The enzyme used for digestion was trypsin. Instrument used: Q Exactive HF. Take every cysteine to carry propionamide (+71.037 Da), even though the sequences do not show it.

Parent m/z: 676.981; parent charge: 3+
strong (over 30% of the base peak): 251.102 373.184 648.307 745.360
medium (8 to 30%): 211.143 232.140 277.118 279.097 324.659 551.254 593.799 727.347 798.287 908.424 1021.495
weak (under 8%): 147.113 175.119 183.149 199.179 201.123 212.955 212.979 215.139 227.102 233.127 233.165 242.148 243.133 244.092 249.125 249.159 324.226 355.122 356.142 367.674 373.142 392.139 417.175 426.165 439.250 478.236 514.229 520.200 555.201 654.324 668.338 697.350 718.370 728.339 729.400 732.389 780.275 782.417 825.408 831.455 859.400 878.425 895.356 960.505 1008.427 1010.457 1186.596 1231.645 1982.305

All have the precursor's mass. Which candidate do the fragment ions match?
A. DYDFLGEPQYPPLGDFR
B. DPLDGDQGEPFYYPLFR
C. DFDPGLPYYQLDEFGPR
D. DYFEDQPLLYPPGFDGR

D, namely DYFEDQPLLYPPGFDGR. For the b and y ions, the match counts are 2 for A, 1 for B, 1 for C and 15 for D.

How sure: 99%
Peak identities: 175.119 (y1); 183.149 (int. PL-CO); 211.143 (int. PL); 232.140 (y2); 244.092 (int. DQ); 249.125 (int. FE-CO); 251.102 (a2); 277.118 (int. FE); 279.097 (b2); 324.226 (int. PLL); 324.659 (y6++); 373.184 (y7++); 417.175 (int. PGFD); 426.165 (b3); 514.229 (int. PPGFD); 520.200 (int. FEDQ); 551.254 (y5); 555.201 (b4); 648.307 (y6); 727.347 (y7-H2O); 728.339 (y7-NH3); 745.360 (y7); 780.275 (b6-H2O); 798.287 (b6); 908.424 (y8); 1008.427 (b8); 1021.495 (y9); 1231.645 (y11)
Likely co-fragmented peptide: LQFTELLPEEIESNLQK (3+), giving 147.113 (y1); 242.148 (b2); 718.370 (y6); 732.389 (b6); 831.455 (y7); 1186.596 (y10)